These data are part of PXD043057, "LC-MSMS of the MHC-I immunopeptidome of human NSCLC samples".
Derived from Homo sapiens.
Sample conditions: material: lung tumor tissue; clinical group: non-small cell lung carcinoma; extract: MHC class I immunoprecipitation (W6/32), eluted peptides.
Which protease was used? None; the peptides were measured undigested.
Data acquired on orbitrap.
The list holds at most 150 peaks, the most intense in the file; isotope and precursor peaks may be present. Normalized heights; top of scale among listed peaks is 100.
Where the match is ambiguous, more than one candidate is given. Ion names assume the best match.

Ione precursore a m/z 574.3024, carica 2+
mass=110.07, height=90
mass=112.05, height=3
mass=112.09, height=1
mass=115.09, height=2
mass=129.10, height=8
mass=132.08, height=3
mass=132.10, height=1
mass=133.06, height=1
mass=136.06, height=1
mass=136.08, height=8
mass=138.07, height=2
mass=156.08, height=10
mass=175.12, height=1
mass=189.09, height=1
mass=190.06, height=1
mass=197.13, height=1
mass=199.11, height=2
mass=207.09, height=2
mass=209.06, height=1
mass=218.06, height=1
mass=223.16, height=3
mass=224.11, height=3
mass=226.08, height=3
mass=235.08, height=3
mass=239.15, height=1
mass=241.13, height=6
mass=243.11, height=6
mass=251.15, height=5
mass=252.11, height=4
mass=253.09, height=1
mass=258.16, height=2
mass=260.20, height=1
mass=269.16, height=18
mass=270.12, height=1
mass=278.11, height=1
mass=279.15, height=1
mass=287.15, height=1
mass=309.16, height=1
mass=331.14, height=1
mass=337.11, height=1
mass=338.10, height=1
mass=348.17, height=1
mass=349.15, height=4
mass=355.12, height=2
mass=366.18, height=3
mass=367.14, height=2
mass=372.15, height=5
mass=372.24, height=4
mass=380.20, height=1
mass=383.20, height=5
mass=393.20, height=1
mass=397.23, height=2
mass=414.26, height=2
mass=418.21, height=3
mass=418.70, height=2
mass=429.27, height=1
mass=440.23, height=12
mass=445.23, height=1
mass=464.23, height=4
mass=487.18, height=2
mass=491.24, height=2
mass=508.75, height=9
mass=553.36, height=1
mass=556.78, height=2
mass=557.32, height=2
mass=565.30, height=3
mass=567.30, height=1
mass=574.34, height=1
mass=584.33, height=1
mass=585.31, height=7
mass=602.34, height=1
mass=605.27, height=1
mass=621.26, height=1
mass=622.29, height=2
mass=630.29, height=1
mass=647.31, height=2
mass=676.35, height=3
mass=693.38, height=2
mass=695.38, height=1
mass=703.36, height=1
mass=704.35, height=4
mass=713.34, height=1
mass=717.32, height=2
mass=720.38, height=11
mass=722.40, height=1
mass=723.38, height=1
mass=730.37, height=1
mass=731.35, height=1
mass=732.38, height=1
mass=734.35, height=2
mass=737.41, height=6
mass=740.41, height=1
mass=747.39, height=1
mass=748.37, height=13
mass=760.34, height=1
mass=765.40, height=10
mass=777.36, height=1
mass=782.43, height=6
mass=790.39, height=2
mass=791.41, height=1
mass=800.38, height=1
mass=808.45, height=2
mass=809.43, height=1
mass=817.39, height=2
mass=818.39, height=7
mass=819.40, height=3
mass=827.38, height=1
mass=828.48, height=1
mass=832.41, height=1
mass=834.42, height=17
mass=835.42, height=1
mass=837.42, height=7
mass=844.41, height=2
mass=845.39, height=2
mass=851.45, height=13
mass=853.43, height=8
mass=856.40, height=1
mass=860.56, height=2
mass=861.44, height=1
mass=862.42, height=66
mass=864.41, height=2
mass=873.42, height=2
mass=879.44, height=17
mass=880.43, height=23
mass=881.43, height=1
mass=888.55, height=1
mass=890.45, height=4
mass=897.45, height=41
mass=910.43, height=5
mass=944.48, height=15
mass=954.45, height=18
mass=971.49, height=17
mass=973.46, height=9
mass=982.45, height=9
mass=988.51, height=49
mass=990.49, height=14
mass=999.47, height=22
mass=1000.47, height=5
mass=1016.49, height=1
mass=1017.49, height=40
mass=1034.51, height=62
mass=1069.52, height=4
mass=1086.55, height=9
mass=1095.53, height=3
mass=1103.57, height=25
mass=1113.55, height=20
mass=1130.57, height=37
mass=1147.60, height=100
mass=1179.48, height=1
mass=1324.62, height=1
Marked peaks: 110.07 H immonium, 112.09 R-NH3 immonium, 132.10 y1, 136.08 Y immonium, 241.13 b2-NH3, 251.15 b4++, 258.16 b2, 269.16 y2, 366.18 y3-NH3, 383.20 y3, 397.23 b3-NH3, 414.26 b3, 440.23 b7++, 508.75 b8++, 565.30 prec-H2O++, 574.34 a5, 584.33 b5-H2O, 585.31 b5-NH3, 602.34 b5, 630.29 y5-NH3, 647.31 y5, 717.32 y6-NH3, 734.35 y6, 737.41 a6, 747.39 b6-H2O, 748.37 b6-NH3, 765.40 b6, 851.45 a7, 861.44 b7-H2O, 862.42 b7-NH3, 873.42 y7-NH3, 879.44 b7, 890.45 y7, 999.47 b8-NH3, 1000.47 b8-NH3 isotope, 1147.60 prec
Proposed peptide: TRRSTYNHL (prob. 99%)
Chemical formula: C48H78N18O15
Backbone bonds with an ion: 7 of 8
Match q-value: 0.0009
Source protein: Ras-related protein Rab-14 (RAB14, P61106)
Location: 94-102
Neutral mass: 1146.590 Da
Residues whose order the peaks leave open: T1-R2